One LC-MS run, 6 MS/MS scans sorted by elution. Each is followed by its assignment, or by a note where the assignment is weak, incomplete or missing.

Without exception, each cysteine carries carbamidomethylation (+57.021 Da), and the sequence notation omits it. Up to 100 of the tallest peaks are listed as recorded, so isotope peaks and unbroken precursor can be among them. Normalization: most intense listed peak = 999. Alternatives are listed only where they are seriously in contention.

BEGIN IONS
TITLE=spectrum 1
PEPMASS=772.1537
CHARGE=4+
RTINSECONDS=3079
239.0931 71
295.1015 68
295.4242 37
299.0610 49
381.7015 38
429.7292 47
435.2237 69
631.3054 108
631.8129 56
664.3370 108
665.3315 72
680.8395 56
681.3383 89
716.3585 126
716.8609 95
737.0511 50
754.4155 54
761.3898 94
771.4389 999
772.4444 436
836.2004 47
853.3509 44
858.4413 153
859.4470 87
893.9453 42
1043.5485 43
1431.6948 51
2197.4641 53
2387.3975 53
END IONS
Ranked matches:
* VAHGCTVHQSIAVAPTVGITLNPPPPHDAK isolated at M+1 (prob. 60%)
* anything else (prob. 40%)
Peak annotations: 429.7292 [y8++]; 631.3054 [b12++]; 631.8129 [b12++ isotope]; 664.3370 [y6+]; 680.8395 [b13++]; 681.3383 [b13++ isotope]; 716.3585 [b14++]; 716.8609 [b14++ isotope]; 761.3898 [y7+]; 858.4413 [y8+]; 859.4470 [y8+ isotope]

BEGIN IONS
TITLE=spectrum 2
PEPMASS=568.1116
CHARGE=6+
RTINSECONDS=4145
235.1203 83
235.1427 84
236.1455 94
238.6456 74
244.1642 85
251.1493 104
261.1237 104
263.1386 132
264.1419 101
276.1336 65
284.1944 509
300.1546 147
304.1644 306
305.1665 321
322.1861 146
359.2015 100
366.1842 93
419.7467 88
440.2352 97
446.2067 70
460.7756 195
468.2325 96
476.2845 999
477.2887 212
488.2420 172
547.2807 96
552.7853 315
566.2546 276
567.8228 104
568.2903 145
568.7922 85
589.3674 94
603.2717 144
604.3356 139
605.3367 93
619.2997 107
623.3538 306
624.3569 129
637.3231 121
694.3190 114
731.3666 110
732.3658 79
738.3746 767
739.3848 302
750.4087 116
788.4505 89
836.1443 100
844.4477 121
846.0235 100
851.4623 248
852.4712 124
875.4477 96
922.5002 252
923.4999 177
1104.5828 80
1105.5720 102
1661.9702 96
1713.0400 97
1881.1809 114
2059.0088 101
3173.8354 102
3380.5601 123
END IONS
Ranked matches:
* AHLEDAGFVVHHTAPHWVYMPYLKDEPSR isolated at M+1 (prob. 90%)
Formula: C157H224N42O42S
Calculated monoisotopic mass: 3401.6404 Da
Peak annotations: 322.1861 [b3+]; 359.2015 [y3+]; 366.1842 [y6++]; 488.2420 [y4+]; 552.7853 [y9++]; 566.2546 [b5+]; 603.2717 [y5+]; 694.3190 [b7+]; 731.3666 [y6+]; 732.3658 [y6+ isotope]; 844.4477 [y7+]

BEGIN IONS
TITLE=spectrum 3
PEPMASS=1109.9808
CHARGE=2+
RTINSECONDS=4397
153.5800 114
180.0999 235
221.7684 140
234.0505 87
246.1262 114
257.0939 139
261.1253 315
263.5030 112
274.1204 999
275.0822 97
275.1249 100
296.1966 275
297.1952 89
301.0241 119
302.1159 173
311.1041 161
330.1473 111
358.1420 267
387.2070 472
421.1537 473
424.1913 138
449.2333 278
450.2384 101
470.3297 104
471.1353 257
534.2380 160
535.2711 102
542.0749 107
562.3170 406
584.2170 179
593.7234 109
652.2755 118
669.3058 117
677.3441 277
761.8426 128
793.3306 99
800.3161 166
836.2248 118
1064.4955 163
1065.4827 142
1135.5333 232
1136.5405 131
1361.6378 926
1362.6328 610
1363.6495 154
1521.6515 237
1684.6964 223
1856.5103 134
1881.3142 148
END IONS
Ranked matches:
* LCIM[Oxidation]YCPEANCLDLNSTK isolated at M+1 (prob. 99%)
Formula: C91H148N24O32S4
Calculated monoisotopic mass: 2216.9574 Da
Peak annotations: 246.1262 [a2+]; 261.1253 [int(IM[Oxidation])]; 274.1204 [b2+]; 275.1249 [b2+ isotope]; 311.1041 [int(M[Oxidation]Y)]; 387.2070 [b3+]; 421.1537 [int(CIM[Oxidation])]; 424.1913 [int(IM[Oxidation]Y)]; 449.2333 [y4+]; 450.2384 [y4+ isotope]; 471.1353 [int(M[Oxidation]YC)]; 534.2380 [b4+]; 562.3170 [y5+]; 584.2170 [int(CIM[Oxidation]Y)]; 677.3441 [y6+]; 793.3306 [b6-CH4SO+]; 1064.4955 [y9+]; 1135.5333 [y10+]; 1136.5405 [y10+ isotope]; 1361.6378 [y12+]; 1362.6328 [y12+ isotope]; 1521.6515 [y13+]

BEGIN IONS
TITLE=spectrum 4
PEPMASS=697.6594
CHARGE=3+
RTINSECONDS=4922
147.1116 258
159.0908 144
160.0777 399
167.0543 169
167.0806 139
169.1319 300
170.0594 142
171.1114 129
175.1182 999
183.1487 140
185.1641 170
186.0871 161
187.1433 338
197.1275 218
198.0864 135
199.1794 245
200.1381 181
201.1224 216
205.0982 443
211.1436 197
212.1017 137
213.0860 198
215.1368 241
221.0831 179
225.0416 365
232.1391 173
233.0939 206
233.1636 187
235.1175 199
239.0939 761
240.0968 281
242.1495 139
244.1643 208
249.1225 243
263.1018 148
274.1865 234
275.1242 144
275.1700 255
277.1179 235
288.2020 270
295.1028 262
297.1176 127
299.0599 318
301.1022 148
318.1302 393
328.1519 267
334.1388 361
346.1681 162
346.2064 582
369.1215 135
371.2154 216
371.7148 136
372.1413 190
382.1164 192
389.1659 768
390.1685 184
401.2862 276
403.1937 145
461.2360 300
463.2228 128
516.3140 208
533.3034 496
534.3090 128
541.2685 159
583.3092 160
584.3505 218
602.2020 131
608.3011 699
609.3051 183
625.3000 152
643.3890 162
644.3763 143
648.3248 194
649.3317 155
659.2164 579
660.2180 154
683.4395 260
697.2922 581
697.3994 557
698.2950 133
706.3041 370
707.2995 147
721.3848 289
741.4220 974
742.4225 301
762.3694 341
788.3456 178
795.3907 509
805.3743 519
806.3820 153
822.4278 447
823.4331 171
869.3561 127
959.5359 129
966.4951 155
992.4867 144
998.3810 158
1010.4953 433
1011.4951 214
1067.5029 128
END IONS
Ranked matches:
* [Carbamyl]-HHAPYGVFEGMTIFDAGAK (prob. 75%)
* anything else (prob. 25%)
Peak annotations: 147.1116 [y1+]; 200.1381 [y2-H2O+]; 201.1224 [y2-NH3+]; 275.1700 [y3+]; 318.1302 [b2+]; 334.1388 [int(FEG)]; 346.2064 [y4+]; 389.1659 [b3+]; 390.1685 [b3+ isotope]; 403.1937 [b7++]; 461.2360 [y5+]; 608.3011 [y6+]; 609.3051 [y6+ isotope]; 706.3041 [b6+]; 721.3848 [y7+]; 805.3743 [b7+]; 806.3820 [b7+ isotope]; 822.4278 [y8+]; 823.4331 [y8+ isotope]; 992.4867 [y10-H2O+]; 1010.4953 [y10+]; 1011.4951 [y10+ isotope]

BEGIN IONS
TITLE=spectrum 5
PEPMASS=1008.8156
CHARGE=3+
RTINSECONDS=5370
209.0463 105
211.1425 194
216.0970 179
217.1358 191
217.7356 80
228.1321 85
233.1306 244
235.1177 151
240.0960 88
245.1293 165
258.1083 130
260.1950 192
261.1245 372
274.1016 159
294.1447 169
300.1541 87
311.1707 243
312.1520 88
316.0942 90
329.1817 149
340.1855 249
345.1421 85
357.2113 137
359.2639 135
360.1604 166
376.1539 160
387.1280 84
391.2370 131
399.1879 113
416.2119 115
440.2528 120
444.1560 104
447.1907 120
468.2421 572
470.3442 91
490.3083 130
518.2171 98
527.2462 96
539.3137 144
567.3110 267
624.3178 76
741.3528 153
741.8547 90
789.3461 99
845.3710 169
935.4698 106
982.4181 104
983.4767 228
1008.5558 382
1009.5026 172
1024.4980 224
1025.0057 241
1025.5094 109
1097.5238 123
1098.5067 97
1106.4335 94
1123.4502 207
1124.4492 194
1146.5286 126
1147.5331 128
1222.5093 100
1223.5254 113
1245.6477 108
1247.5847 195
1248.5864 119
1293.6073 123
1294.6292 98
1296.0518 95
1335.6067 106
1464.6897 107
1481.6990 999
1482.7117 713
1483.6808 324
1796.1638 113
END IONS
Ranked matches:
* QSLSEQM[Oxidation]GVPLEQVPHNYGEYFDVLK isolated at M+1 (prob. 90%)
Formula: C135H203N33O44S
Calculated monoisotopic mass: 3022.4382 Da
Peak annotations: 216.0970 [b2+]; 260.1950 [y2+]; 311.1707 [b3-H2O+]; 312.1520 [b3-NH3+]; 329.1817 [b3+]; 340.1855 [int(PLE)]; 359.2639 [y3+]; 399.1879 [b4-NH3+]; 416.2119 [b4+]; 468.2421 [int(PLEQ)]; 527.2462 [b5-H2O+]; 567.3110 [int(PLEQV)]; 741.3528 [y12++]; 741.8547 [y12++ isotope]; 1024.4980 [y17++]; 1025.0057 [y17++ isotope]; 1025.5094 [y17++ 2nd isotope]; 1247.5847 [y10+]; 1248.5864 [y10+ isotope]; 1481.6990 [y12+]; 1482.7117 [y12+ isotope]

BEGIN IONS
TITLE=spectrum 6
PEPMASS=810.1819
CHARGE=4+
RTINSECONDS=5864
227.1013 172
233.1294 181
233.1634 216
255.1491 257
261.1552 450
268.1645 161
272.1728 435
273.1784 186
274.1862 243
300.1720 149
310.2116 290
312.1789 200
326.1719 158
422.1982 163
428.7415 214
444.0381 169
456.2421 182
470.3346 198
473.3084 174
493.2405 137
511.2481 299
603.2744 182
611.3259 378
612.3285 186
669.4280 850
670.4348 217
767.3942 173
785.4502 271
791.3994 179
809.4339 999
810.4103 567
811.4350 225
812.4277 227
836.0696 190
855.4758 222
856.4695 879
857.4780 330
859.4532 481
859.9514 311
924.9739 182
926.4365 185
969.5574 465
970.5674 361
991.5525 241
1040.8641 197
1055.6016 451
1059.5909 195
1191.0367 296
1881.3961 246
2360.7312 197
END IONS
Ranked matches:
* SIDKDLLAILCCPETKQPVSLADPVLVNK isolated at M+1 (prob. 80%)
* SIDKDLLAILCCPETKQ[Deamidated]PVSLADPVLVNK (prob. 5%)
A deamidated peptide is hard to tell from a heavier isotope of the unmodified one.
Peak annotations (best match): 261.1552 [y2+]; 310.2116 [int(PVL)]; 428.7415 [b8++]; 456.2421 [int(PETK)]; 473.3084 [y4+]; 669.4280 [y6+]; 670.4348 [y6+ isotope]; 785.4502 [b7+]; 856.4695 [b8+]; 857.4780 [b8+ isotope]; 969.5574 [b9+]; 970.5674 [b9+ isotope]; 1055.6016 [y10+]

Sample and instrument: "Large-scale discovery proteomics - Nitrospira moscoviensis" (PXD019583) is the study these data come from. The specimen is from Nitrospira moscoviensis. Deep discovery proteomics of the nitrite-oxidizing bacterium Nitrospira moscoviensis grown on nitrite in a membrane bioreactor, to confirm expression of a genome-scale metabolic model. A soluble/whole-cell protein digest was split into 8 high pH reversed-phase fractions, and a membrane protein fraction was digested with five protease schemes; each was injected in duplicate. Conditions of this sample: run type: fraction series; strain: M-1; genome: NZ_CP011801.1; material: cells; medium: NOB mineral salts medium with nitrite; setting: membrane bioreactor, steady state; extract: soluble protein fraction, high pH reversed-phase fractionated; fraction: high pH fraction 6. Cleavage enzyme: trypsin. Mass spectrometer used: Q Exactive.